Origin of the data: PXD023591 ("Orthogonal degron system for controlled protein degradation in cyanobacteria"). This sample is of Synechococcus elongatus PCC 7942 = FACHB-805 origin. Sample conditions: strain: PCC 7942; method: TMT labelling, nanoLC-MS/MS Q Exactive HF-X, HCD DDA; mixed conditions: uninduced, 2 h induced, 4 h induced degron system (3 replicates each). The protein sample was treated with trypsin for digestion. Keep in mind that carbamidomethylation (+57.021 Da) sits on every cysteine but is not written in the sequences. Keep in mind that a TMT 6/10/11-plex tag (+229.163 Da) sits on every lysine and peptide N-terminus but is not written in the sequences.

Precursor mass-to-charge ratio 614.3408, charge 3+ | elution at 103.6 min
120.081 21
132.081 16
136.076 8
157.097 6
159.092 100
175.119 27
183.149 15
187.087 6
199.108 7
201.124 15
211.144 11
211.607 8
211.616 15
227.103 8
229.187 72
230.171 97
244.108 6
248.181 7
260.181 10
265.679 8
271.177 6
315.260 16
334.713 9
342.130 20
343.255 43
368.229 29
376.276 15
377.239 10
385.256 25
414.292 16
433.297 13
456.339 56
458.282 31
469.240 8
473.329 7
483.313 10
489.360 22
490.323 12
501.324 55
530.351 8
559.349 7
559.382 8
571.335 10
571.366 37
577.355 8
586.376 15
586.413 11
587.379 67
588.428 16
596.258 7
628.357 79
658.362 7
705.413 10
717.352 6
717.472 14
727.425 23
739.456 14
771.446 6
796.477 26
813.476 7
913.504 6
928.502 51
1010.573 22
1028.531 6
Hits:
#1 ILMPEDWVGWPLR, 0.99
Intensity explained: 54%
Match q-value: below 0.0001
Observed mass: 1840.001 Da
Order not fixed by the main ion series: P4-E5, P11-L12
Annotation: W immonium at 159.09, whole tag at 230.17, y5+ at 628.36, b3+ at 587.38, b2+ at 456.34, b6+ at 928.50, b1+ at 343.26, y3-NH3+ at 368.23, y1+ at 175.12, y3+ at 385.26, y6+ at 727.43, internal PED at 342.13, a1+ at 315.26, internal PL-CO at 183.15, internal PL at 211.14, y4+ at 571.34, internal PE at 227.10, a3+ at 559.38, b5+ at 813.48, internal PE-CO at 199.11, y8+ at 1028.53, internal VG at 157.10, y2-NH3+ at 271.18, internal GW at 244.11, y7+ at 913.50